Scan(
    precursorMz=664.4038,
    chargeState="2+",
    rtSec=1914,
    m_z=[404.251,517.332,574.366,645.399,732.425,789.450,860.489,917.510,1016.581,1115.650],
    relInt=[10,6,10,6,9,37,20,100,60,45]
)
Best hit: IVVVGAGSAGLGVTK
Match confidence: near certain
Modified residues: none
Formula: C59H106N16O18
Calculated monoisotopic mass: 1326.7871 Da
Precursor error: +4.5 ppm
Share of listed intensity explained: 100%
Measured neutral mass: 1326.793 Da
Stretches of unproven order: I1-V2, G12-K15
Marked peaks: y(11) at 917.51, y(12) at 1016.58, y(13) at 1115.65, y(9) at 789.45, y(10) at 860.49, y(4) at 404.25, y(6) at 574.37, y(8) at 732.43, y(5) at 517.33, y(7) at 645.40

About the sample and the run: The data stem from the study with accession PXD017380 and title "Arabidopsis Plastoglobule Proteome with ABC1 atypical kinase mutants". Biological source: Arabidopsis thaliana. Experimental condition: strain: Col-0; time: 2.5 weeks growth; medium: soil, 16 hour photoperiod. The protein sample was treated with trypsin for digestion. Instrument | Q Exactive.